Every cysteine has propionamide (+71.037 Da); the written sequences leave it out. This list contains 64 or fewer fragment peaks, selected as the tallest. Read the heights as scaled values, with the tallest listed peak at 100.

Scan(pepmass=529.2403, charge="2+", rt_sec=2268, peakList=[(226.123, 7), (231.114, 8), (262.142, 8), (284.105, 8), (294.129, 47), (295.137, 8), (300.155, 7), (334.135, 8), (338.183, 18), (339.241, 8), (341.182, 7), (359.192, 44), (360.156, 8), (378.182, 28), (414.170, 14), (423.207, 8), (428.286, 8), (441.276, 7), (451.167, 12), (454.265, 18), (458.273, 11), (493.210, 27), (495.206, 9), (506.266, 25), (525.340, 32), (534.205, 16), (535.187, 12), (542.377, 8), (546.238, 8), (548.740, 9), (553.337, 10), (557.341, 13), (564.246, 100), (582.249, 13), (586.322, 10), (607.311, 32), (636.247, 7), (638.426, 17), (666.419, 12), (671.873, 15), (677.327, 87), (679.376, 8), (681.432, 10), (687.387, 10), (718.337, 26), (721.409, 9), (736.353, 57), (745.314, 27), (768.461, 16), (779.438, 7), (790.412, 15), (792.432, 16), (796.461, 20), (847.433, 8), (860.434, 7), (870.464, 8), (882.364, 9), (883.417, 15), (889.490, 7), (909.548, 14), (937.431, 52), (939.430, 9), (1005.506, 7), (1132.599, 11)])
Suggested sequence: CFETFPDK
Assignment confidence: 99%
Modifications: only the fixed ones; Elemental formula: C48H68N10O15S; Share of listed intensity explained: 26%; Source protein: Glycogen phosphorylase, brain form (PYGB, P11216); Residues: 326-333; Organism: Homo sapiens; Peptide ends: one end was not made by the enzyme; Order not fixed by the main ion series: D7-K8
Assignments: 262.14 = y2 | 294.13 = a2 | 341.18 = y3-H2O | 359.19 = y3 | 360.16 = internal FPD | 451.17 = b3 | 506.27 = y4 | 534.21 = b4-H2O | 607.31 = y5 | 718.34 = y6-H2O | 736.35 = y6 | 883.42 = y7

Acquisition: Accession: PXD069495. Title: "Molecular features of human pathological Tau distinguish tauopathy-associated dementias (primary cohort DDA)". Sampled organism(s): Homo sapiens. Recorded for this sample: material: cerebral cortex; clinical group: Alzheimer disease; extract: sarkosyl-insoluble fraction. Digestion protease: trypsin. Instrument for these spectra: timsTOF Pro.